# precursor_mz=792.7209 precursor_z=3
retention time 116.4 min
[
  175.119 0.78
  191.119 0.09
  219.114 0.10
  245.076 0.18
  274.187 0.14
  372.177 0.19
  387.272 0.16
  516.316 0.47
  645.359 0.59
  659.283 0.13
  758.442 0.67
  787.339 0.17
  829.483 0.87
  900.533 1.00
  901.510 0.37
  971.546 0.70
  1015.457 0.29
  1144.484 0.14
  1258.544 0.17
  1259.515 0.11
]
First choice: ASFSHEQLDENFAAALEEIVR
How sure: 99%
Modifications: none | Molecular formula: C104H158N28O36 | Monoisotopic mass: 2375.1394 Da | Error: +0.6 ppm | Explained intensity: 80% | Bond coverage: 13 of 20 | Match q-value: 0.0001 | Stretches of unproven order: A1-E6, L8-D9
Assigned peaks: 175.119 [y1], 191.119 [internal-FA-CO], 219.114 [internal-FA], 245.076 [internal-DE], 274.187 [y2], 372.177 [internal-LEE], 387.272 [y3], 516.316 [y4], 645.359 [y5], 659.283 [b6], 758.442 [y6], 787.339 [b7], 829.483 [y7], 971.546 [y9], 1015.457 [b9], 1144.484 [b10], 1258.544 [b11]

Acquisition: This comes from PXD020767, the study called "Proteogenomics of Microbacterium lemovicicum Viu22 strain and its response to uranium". Organism: Microbacterium sp. LEw-1055. The proteins underwent trypsin digestion. Spectra from Q Exactive HF.